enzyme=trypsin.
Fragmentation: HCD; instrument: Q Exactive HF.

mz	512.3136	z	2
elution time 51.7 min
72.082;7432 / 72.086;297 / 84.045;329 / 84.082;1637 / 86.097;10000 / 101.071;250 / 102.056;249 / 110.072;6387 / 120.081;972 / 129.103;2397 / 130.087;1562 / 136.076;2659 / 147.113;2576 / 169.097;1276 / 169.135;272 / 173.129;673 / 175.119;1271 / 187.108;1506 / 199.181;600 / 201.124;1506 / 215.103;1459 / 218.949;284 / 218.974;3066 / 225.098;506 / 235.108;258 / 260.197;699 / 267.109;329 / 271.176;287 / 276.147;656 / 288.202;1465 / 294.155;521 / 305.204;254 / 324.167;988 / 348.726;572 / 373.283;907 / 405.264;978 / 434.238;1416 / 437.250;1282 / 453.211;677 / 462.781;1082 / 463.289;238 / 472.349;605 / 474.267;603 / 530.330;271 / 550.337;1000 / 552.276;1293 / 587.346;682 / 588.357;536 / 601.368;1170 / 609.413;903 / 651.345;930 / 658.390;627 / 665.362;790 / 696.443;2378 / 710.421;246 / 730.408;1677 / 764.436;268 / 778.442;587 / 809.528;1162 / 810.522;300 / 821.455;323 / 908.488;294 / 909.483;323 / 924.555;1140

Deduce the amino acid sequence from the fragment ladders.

A precursor at m/z 512.3136 with charge 2+ means a neutral mass of 1022.613 Da.

Reading the y ions from the C-terminus, with water plus a proton (19.018) as the start:
y1 147.113: +128.095 = K
y2 260.197: +113.084 = L/I
y3 373.283: +113.086 = L/I
y4 472.349: +99.066 = V
y5 609.413: +137.064 = H
y6 696.443: +87.030 = S
y7 809.528: +113.085 = L/I
y8 924.555: +115.027 = D
The gap from the last y ion to the whole peptide (MH+) is 99.06, which corresponds to V

For the b series, read from the N-terminus and start from a proton (1.007):
b2 215.103: +214.096 = a mass that would fit D + V
b? 552.276: +337.173 = a gap, left open
b? 651.345: +99.069 = V
b? 764.436: +113.091 = L/I
MH+ - H2O - last b ion: 241.17 = a mass that would fit K + L/I

The matched peptide is VDISHVLLK, calculated mass 1022.612 Da. Telling L from I takes more than these masses.

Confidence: almost certain, 99%
Marked peaks: y1 at 147.113; y2 at 260.197; y3 at 373.283; y4 at 472.349; y5 at 609.413; y5 2+ at 305.204; y6 at 696.443; y6 2+ at 348.726; y7 at 809.528; y7 2+ at 405.264; y8 at 924.555; y8 2+ at 462.781; b2 at 215.103; b5 at 552.276; b6 at 651.345; b7 at 764.436; y1-H2O at 129.103; y1-NH3 at 130.087; a2 at 187.108; int IS-CO at 173.129; int IS at 201.124; int SH at 225.098; int SHV at 324.167; int ISHV at 437.250; int DISH at 453.211; immonium V at 72.082; immonium K-NH3 at 84.082; immonium L/I at 86.097; immonium H at 110.072